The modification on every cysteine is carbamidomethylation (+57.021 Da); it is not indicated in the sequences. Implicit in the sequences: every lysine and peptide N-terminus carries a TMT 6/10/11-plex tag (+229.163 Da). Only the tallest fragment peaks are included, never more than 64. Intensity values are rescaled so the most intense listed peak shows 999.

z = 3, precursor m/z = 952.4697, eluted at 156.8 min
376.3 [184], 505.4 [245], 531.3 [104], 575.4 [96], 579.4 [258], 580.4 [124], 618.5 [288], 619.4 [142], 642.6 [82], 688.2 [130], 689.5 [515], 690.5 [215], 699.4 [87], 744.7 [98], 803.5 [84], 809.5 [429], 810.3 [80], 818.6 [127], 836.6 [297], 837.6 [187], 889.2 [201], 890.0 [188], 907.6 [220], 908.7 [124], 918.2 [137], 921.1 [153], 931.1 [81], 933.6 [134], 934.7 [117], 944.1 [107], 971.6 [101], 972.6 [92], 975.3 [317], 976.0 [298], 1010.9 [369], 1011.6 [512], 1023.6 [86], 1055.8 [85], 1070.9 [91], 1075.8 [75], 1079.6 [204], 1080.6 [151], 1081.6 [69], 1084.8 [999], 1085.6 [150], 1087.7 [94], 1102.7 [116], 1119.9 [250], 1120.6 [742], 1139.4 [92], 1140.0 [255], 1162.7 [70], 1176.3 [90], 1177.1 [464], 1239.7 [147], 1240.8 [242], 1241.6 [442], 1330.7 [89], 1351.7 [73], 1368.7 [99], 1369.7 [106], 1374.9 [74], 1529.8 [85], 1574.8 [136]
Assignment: IHVPASGYCCLECGDAFALEK
How sure: almost certain, 99%
Mods: only the fixed ones
Calculated monoisotopic mass: 2854.3858 Da
Intensity explained: 48%
Bond coverage: 12 of 20
Taxon: Homo sapiens
Measured neutral mass: 2854.387 Da
Stretches of unproven order: I1-V3, P4-S6, G7-C10, G14-D15
Assignments: {"376.3": "y1", "505.4": "y2", "579.4": "b3", "580.4": "b3 isotope", "618.5": "y3", "619.4": "y3 isotope", "688.2": "b10++", "689.5": "y4", "690.5": "y4 isotope", "744.7": "b11++", "818.6": "y5-H2O", "836.6": "y5", "837.6": "y5 isotope", "889.2": "b13++", "907.6": "y6", "908.7": "y6 isotope", "975.3": "b15++", "1010.9": "b16++", "1011.6": "y15++", "1079.6": "y8", "1080.6": "y8 isotope", "1119.9": "b18++", "1139.4": "y18++", "1176.3": "b19++", "1239.7": "y9", "1240.8": "b20++", "1351.7": "y10-NH3", "1368.7": "y10", "1374.9": "b10"}

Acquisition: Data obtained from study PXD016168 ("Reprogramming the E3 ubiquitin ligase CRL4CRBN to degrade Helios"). Species: Homo sapiens. Sample conditions: run type: fraction series; strain: Jurkat; material: cells; health: T-cell acute lymphoblastic leukemia cell line; time: 4 hours; tmt channels: vehicle (DMSO) x3, ALV1 1 µM, ALV2 1 µM; fraction: 24. The digesting enzyme was trypsin. MS2 spectra: CID, acquired on Orbitrap Fusion Lumos. Fragment tolerance: 0.5 m/z.